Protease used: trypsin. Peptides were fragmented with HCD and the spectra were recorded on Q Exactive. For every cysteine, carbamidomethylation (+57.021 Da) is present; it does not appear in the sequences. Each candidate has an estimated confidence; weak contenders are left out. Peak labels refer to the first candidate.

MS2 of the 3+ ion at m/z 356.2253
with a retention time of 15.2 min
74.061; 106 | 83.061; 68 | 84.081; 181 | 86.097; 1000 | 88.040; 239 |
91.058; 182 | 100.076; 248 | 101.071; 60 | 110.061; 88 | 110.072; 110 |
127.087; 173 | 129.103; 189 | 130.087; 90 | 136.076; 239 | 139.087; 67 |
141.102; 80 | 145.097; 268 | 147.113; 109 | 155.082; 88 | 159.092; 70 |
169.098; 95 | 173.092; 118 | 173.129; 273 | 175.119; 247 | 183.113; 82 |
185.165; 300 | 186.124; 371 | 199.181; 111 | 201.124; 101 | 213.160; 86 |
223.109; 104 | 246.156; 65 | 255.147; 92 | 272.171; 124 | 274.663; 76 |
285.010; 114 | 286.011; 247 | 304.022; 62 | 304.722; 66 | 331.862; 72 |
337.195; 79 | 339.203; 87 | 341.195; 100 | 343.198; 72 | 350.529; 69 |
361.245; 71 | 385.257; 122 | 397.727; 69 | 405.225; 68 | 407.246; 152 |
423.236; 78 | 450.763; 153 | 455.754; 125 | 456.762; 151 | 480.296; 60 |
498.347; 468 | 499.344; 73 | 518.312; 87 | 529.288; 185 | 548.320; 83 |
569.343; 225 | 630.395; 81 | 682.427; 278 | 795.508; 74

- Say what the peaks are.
  y1 +K	147.113
y1^2	74.061
y3 +TI	361.245
y5 +AH	569.343
y6 +L	682.427
y7 +I	795.508
b2 +AT	173.092
y1-18	129.103
y1-17	130.087
y4-18	480.296
b2-18	155.082
a2	145.097
int. LAHT	423.236
immonium K-17	84.081
immonium L/I	86.097
immonium H	110.072

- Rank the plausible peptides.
  ATVILAHTIK
Confidence: firm

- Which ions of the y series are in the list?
  y1, y3, y5, y6 and y7.

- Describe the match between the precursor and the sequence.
  theoretical_mz=356.2255; error=-0.5 ppm.

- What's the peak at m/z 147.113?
  m/z: 147.113 | Ion: y1 | Description: the last residue (K), charge 1+